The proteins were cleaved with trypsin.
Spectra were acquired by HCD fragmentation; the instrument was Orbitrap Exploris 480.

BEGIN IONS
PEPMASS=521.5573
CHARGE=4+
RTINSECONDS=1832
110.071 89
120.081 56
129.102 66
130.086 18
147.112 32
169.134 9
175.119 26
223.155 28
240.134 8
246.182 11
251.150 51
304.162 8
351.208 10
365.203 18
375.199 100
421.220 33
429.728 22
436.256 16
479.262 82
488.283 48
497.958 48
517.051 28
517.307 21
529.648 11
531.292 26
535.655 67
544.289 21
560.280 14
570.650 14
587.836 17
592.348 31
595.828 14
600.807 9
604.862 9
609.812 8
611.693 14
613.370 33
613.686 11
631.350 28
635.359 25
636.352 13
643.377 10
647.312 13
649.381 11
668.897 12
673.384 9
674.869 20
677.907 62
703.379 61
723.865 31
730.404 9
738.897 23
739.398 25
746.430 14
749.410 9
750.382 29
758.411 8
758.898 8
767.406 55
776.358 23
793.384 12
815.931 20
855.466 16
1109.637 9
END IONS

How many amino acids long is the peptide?
A total of 18 residues.

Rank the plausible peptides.
HLLDIHELLRVTGPDKVK
Posterior probability: 99%
Other candidates: none

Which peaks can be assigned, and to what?
mz,ion
110.071,imm H
129.102,y1-18
130.086,y1-17
147.112,y1
223.155,a2
240.134,b4^2+
246.182,y2
251.150,b2
365.203,b6^2+
429.728,b7^2+
479.262,b4
497.958,y13^3+
517.051,precursor-18^4+
517.307,precursor-17^4+
535.655,y14^3+
570.650,b15^3+
592.348,b5
611.693,y16^3+
643.377,y6
649.381,y17^3+
668.897,y12-18^2+
677.907,y12^2+
746.430,y13^2+
855.466,b15^2+
Likely interfering peptide: RYTPEEKQSVLDFIAER (4+, m/z 521.02): y1 175.119, y2 304.162, y3 375.199, b3 421.220, y4 488.283, b5 647.312, y6 750.382, b6 776.358